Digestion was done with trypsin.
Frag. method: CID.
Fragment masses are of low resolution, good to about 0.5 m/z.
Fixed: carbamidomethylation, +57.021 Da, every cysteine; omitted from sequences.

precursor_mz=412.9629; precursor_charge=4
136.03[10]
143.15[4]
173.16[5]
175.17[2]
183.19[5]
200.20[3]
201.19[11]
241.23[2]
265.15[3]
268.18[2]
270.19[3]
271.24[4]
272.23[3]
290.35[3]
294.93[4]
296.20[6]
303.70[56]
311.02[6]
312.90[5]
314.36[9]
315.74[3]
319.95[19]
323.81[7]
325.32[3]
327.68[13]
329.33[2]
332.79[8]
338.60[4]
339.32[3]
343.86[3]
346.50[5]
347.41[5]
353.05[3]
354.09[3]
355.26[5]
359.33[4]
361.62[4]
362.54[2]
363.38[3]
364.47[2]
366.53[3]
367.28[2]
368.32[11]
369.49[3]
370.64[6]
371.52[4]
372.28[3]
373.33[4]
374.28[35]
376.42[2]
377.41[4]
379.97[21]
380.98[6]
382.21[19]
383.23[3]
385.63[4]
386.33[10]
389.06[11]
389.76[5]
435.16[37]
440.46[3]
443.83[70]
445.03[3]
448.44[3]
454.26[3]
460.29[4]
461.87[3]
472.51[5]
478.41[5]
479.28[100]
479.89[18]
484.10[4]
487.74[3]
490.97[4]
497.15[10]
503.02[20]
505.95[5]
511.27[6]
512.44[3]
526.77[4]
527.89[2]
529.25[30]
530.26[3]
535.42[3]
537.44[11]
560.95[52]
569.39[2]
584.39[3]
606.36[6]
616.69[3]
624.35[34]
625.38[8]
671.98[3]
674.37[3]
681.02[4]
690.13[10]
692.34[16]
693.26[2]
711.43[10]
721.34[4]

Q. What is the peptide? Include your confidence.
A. {"AAGAEEYAQQEVVKR": 0.99}

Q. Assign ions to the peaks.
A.
136.03 → imm Y
143.15 → b2
175.17 → y1
200.20 → b3
271.24 → b4
319.95 → y8+++
374.28 → y9+++
379.97 → y6++
382.21 → b8++ or b5-H2O
443.83 → y7++
479.28 → y8++
503.02 → y13+++
529.25 → b6
530.26 → b6 isotope
560.95 → y9++
624.35 → b12++
690.13 → y11++
692.34 → b7
693.26 → b7 isotope

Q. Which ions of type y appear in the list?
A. y1, y6, y7, y8, y9, y11 and y13.

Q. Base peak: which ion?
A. That's y8++ at m/z 479.28, in other words the last 8 residues (AQQEVVKR), charge 2+.